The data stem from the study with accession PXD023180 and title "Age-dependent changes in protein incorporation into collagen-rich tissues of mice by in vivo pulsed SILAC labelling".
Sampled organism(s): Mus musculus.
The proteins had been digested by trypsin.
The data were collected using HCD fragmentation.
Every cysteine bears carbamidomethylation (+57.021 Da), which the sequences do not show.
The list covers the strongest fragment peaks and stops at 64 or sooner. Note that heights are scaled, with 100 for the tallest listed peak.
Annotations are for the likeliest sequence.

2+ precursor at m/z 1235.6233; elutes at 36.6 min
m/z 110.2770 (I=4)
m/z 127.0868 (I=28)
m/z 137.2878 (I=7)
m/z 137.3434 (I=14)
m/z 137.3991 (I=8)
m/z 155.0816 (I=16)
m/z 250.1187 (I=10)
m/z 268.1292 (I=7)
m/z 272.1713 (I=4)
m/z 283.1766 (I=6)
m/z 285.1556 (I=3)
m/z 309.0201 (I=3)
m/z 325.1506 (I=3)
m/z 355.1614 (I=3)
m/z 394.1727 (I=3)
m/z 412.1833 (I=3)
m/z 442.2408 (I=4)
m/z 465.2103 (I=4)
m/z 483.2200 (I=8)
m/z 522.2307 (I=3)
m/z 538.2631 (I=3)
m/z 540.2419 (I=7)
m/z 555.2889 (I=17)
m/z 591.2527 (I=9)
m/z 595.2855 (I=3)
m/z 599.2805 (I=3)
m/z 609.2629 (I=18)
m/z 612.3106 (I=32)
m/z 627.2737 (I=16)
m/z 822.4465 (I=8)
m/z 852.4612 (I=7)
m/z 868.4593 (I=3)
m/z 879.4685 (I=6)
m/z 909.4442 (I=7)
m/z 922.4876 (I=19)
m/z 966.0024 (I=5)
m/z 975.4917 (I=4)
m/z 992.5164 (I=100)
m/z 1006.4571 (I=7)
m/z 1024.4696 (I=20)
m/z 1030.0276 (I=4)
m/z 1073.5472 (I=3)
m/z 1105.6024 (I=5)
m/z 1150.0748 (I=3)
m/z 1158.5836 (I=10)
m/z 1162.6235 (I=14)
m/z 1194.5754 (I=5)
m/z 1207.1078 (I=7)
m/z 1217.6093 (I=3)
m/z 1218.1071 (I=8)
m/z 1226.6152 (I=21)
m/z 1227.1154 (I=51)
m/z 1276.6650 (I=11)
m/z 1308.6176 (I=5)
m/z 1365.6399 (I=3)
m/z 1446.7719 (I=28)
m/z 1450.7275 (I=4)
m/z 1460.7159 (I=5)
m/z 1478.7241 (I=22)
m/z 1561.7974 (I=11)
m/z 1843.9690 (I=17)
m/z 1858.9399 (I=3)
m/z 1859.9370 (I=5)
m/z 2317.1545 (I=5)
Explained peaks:
  272.1713 y_2
  442.2408 y_4
  555.2889 y_5
  612.3106 y_6
  822.4465 y_8
  879.4685 y_9
  992.5164 y_10
  1105.6024 y_11
  1162.6235 y_12
  1276.6650 y_13
  1446.7719 y_15
  1561.7974 y_16
  1843.9690 y_19
  922.4876 y_19²⁺
  966.0024 y_20²⁺
  1030.0276 y_22²⁺
  1073.5472 y_23²⁺
  1158.5836 y_25²⁺
  1207.1078 y_26²⁺
  155.0816 b_2
  268.1292 b_3
  325.1506 b_4
  412.1833 b_5
  483.2200 b_6
  540.2419 b_7
  627.2737 b_8
  909.4442 b_11
  1024.4696 b_12
  1194.5754 b_14
  1308.6176 b_15
  1365.6399 b_16
  1478.7241 b_17
  1858.9399 b_21
  538.2631 y_5-NH3
  595.2855 y_6-NH3
  975.4917 y_10-NH3
  1150.0748 y_25-NH3²⁺
  250.1187 b_3-H2O
  394.1727 b_5-H2O
  465.2103 b_6-H2O
  522.2307 b_7-H2O
  609.2629 b_8-H2O
  1006.4571 b_12-H2O
  1460.7159 b_17-H2O
  127.0868 a_2
  599.2805 a_8
  1450.7275 a_17
  1226.6152 prec-H2O²⁺
  1227.1154 prec-NH3²⁺
  283.1766 int PGK
  285.1556 int GLN
  355.1614 int PP[+15.9949]GS
  1859.9370 b_21 M+1
Proposed peptides:
* GPP[+15.9949]GSAGSPGKDGLNGLP[+15.9949]GPIGP[+15.9949]P[+15.9949]GPR: more likely than not, 75%
Precursor neutral mass: 2469.232 Da